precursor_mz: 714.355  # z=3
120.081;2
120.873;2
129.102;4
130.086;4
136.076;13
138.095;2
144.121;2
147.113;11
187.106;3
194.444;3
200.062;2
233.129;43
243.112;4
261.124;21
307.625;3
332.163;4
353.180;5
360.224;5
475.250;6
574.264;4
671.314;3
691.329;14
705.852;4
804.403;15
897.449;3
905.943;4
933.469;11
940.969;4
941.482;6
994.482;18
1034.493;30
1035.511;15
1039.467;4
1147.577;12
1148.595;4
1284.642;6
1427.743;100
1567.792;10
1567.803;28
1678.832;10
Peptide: PYANQPSVHITELTDDNVK
Estimated confidence: 99%
Modifications: none
Matched intensity: 57%
Bonds covered: 13 of 18
Neutral mass: 2140.043 Da
Residues whose order the peaks leave open: P1-Y2, N4-Q5, S7-V8, T14-D15, N17-V18
Matched peaks:
- a2, 233.129
- y9, 1034.493
- b2, 261.124
- b9, 994.482
- y7, 804.403
- y6, 691.329
- imm(Y), 136.076
- y10, 1147.577
- y1, 147.113
- y8, 933.469
- y14, 1567.792
- y15-NH3, 1678.832
- y4, 475.250
- y11, 1284.642
- y3, 360.224
- y17(2+), 940.969
- y1-NH3, 130.086
- y1-H2O, 129.102
- b3, 332.163
- b5, 574.264
- b2-H2O, 243.112
- b6, 671.314
- int. SV, 187.106

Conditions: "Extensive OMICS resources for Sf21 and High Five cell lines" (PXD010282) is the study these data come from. Species in the dataset: Spodoptera frugiperda and Trichoplusia ni. Sample details: strain: High Five; material: cells; extract: tryptic peptides, high pH reversed-phase prefractionated; method: MaxQuant Andromeda peak list, HCD FTMS. The sample was digested using trypsin. Where isotope peaks gave a fragment's charge, it was converted to its singly charged m/z.